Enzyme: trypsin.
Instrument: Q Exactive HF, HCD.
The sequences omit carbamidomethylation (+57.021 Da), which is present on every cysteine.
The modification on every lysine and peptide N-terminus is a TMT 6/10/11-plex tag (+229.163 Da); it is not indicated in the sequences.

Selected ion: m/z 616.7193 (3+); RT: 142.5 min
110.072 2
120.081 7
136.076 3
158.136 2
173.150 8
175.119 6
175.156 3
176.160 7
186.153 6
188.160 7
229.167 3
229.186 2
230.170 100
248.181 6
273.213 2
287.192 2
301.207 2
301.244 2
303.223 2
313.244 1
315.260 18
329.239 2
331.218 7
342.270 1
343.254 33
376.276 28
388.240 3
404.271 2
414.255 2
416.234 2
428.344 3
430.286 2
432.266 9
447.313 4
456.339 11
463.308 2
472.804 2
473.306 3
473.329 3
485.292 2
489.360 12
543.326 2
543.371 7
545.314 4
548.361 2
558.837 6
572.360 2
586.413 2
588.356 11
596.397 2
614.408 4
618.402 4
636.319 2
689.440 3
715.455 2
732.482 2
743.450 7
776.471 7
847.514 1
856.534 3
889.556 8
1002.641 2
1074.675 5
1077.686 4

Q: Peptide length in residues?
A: It contains 11 residues.

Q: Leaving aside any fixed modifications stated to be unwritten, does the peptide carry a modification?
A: No modifications to list.

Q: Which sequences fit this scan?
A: {"LSDKVDALTAK": 0.99}

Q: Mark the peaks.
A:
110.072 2 none
120.081 7 none
136.076 3 none
158.136 2 none
173.150 8 none
175.119 6 none
175.156 3 none
176.160 7 none
186.153 6 none
188.160 7 none
229.167 3 none
229.186 2 none
230.170 100 whole tag
248.181 6 none
273.213 2 none
287.192 2 none
301.207 2 none
301.244 2 none
303.223 2 none
313.244 1 none
315.260 18 a1
329.239 2 none
331.218 7 none
342.270 1 none
343.254 33 b1
376.276 28 y1
388.240 3 none
404.271 2 none
414.255 2 none
416.234 2 none
428.344 3 none
430.286 2 b2
432.266 9 none
447.313 4 y2
456.339 11 none
463.308 2 none
472.804 2 none
473.306 3 none
473.329 3 none
485.292 2 none
489.360 12 none
543.326 2 none
543.371 7 none
545.314 4 b3
548.361 2 y3
558.837 6 b6++
572.360 2 int. DKV
586.413 2 none
588.356 11 none
596.397 2 none
614.408 4 none
618.402 4 none
636.319 2 none
689.440 3 none
715.455 2 y5-NH3
732.482 2 y5
743.450 7 none
776.471 7 none
847.514 1 y6
856.534 3 none
889.556 8 none
1002.641 2 none
1074.675 5 none
1077.686 4 none